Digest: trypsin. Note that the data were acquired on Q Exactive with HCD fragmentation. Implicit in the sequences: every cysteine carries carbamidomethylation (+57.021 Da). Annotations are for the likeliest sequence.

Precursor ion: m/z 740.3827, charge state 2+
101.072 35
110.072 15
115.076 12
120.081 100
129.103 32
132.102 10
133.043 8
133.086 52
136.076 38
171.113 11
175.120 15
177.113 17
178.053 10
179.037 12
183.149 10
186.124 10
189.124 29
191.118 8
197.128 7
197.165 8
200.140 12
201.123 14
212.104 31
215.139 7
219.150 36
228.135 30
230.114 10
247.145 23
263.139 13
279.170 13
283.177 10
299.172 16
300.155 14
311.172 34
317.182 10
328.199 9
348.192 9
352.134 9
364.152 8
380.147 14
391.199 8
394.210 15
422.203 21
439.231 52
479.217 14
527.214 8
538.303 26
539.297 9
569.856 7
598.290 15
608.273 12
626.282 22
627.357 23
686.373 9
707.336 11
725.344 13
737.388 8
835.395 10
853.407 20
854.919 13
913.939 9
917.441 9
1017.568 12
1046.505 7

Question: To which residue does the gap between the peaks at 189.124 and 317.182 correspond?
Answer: The residue mass of glutamine (Q) is 128.059, which matches the gap of 128.058.

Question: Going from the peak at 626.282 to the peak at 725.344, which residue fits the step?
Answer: Peak-to-peak difference 99.062; matches valine (V), residue mass 99.068.

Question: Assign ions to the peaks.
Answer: [(189.124, "y2 +VA"), (317.182, "y3 +Q"), (247.145, "b2 +VF"), (348.192, "b3 +T"), (626.282, "b5 +DY"), (725.344, "b6 +V"), (853.407, "b7 +Q"), (171.113, "y2-H2O"), (299.172, "y3-H2O"), (300.155, "y3-NH3"), (608.273, "b5-H2O"), (707.336, "b6-H2O"), (835.395, "b7-H2O"), (1046.505, "b9-H2O"), (219.150, "a2"), (598.290, "a5"), (311.172, "internal PNV"), (364.152, "internal FTD"), (380.147, "internal TDY"), (391.199, "internal YVQ"), (439.231, "internal VQPN"), (479.217, "internal TDYV"), (527.214, "internal FTDY"), (538.303, "internal PNVQV"), (101.072, "Imm-Q"), (120.081, "Imm-F"), (136.076, "Imm-Y")]

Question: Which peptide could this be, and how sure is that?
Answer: {"VFTDYVQPNVQVA": 0.99}

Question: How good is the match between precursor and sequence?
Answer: Referenced to the computed m/z of 740.3775, the error is +7.0 ppm.

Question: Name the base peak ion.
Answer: m/z 120.081 is labelled Imm-F, which refers to the immonium ion of phenylalanine.